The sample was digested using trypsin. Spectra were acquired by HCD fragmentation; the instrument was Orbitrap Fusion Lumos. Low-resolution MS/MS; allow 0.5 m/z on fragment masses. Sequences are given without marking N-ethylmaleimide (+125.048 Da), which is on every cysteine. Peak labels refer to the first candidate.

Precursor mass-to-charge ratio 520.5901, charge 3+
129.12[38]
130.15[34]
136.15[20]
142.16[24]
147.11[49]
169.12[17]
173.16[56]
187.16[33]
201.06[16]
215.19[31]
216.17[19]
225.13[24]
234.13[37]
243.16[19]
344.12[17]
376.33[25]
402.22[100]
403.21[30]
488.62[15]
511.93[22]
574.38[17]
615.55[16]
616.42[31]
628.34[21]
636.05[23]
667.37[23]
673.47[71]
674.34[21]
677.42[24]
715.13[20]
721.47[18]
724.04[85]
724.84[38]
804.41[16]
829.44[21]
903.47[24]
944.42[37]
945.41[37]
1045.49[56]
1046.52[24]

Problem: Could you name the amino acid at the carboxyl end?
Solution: K, lysine.

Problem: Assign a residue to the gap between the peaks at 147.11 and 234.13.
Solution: The spacing of 87.02 matches serine (S), whose residue mass is 87.03.

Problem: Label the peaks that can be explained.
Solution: 147.11 y1 | 234.13 y2 | 402.22 y4 | 225.13 y6(3+) | 804.41 y7 | 903.47 y8 | 673.47 y11(2+) | 724.04 y12(2+) | 215.19 b2 | 628.34 b10(2+) | 129.12 y1-H2O | 187.16 a2 | 403.21 y4 M+1

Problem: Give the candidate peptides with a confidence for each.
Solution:
1. LTDCVVMRDPASK [99%]